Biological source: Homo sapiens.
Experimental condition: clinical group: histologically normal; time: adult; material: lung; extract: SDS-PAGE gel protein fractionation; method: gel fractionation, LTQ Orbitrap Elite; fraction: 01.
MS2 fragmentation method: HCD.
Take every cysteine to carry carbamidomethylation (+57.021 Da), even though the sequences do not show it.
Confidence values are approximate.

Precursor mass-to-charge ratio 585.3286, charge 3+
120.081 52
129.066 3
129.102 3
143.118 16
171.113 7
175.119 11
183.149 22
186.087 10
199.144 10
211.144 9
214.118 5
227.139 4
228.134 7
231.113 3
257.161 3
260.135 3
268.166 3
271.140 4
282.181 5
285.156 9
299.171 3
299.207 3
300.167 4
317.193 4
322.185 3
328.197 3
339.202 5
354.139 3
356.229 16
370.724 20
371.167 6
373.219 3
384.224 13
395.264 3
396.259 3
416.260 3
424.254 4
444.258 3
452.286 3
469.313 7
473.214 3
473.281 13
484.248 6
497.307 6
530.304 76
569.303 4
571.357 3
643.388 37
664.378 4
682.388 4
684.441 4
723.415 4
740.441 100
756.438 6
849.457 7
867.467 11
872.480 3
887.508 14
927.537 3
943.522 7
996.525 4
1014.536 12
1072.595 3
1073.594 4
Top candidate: GLGGVLGGAGQFPLGGVAAR
Confidence: 99%
Mass error: +0.3 ppm
Share of listed intensity explained: 83%
Neutral mass: 1752.964 Da
Labelled peaks: {"y8": 740.441, "y6": 530.304, "Imm-F": 120.081, "y7": 643.388, "internal PL-CO": 183.149, "y8++": 370.724, "a5": 356.229, "a2": 143.118, "y9": 887.508, "y5": 473.281, "b5": 384.224, "b12": 1014.536, "b11": 867.467, "y1": 175.119, "internal GQ": 186.087, "b4": 285.156, "internal PL": 211.144, "b11-H2O": 849.457, "b3": 228.134, "a6": 469.313, "b2": 171.113, "b6": 497.307, "internal GGV": 214.118, "internal PLGGV": 424.254, "b9": 682.388, "b12-H2O": 996.525, "y3-NH3": 300.167, "b9-H2O": 664.378, "y3": 317.193, "y8-NH3": 723.415, "y11 iso1": 1073.594, "y11": 1072.595, "internal PLG": 268.166, "y9++": 444.258, "internal GA": 129.066, "y4": 416.260, "a4": 257.161, "internal LGGA": 299.171}